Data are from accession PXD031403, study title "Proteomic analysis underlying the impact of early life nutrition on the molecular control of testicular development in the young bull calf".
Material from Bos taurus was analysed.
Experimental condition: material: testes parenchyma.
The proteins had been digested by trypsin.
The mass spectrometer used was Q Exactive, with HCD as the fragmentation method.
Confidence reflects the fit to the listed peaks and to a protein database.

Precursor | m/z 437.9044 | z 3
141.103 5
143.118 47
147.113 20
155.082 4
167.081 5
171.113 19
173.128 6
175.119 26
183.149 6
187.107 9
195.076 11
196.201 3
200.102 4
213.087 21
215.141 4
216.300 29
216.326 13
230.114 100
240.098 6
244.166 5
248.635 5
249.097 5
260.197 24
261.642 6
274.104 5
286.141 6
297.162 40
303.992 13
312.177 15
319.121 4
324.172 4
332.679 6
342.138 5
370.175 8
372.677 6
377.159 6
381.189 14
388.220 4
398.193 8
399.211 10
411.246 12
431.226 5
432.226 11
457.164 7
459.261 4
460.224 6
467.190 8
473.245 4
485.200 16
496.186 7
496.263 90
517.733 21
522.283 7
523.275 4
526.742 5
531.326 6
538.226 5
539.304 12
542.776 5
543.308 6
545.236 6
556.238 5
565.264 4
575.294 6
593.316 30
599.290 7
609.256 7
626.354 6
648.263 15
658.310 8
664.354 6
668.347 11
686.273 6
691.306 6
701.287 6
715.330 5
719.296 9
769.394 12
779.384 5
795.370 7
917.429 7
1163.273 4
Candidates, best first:
1) KVDTVTEQVHR (prob. 90%)
Chemical formula: C55H94N18O19; Calculated monoisotopic mass: 1310.6943 Da; Matched intensity: 14%; Protein: Dystonin (DST, A0AAA9SCC2); Species: Bos taurus; Order not shown by the fragments: K1-V2, D3-V5
Peak assignments: 175.119 (y1), 312.177 (y2), 411.246 (y3), 539.304 (y4), 668.347 (y5), 769.394 (y6), 542.776 (y9 2+), 543.308 (b5), 522.283 (y4-NH3), 261.642 (y4-NH3 2+), 626.354 (b6-H2O), 432.226 (parent-NH3 3+)